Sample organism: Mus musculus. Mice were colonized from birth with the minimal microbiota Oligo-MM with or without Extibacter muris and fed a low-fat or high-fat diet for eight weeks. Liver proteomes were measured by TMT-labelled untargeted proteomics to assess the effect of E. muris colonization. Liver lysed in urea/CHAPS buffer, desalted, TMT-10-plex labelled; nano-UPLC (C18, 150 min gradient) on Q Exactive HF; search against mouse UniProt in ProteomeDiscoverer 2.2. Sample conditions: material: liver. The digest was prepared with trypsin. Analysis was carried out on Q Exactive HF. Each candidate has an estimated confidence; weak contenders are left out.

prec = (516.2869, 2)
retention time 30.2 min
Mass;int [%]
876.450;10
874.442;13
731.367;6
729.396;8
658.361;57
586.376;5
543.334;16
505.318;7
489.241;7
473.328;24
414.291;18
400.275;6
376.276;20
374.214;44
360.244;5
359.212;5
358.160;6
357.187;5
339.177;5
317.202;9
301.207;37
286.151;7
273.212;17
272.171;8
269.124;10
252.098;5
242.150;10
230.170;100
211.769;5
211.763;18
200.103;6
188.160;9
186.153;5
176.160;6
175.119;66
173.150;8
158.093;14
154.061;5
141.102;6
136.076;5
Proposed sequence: [TMT6plex]-ALEDAQR
Estimated probability: 90%
Other possibilities: none close
Modifications: a TMT 6/10/11-plex tag on the N-terminus
Explained intensity: 66%
Cleavages seen: 6 of 6
Neutral mass: 1030.559 Da
Order taken from the database: none
Peak annotations:
whole tag 230.17
y1 175.12
b4 658.36
y3 374.21
b1 301.21
b2 414.29
a1 273.21
b3 543.33
y1-NH3 158.09
b5 729.40
y4 489.24
y2-NH3 286.15
int(AQ) 200.10
y6 731.37
int(LED) 358.16
y3-NH3 357.19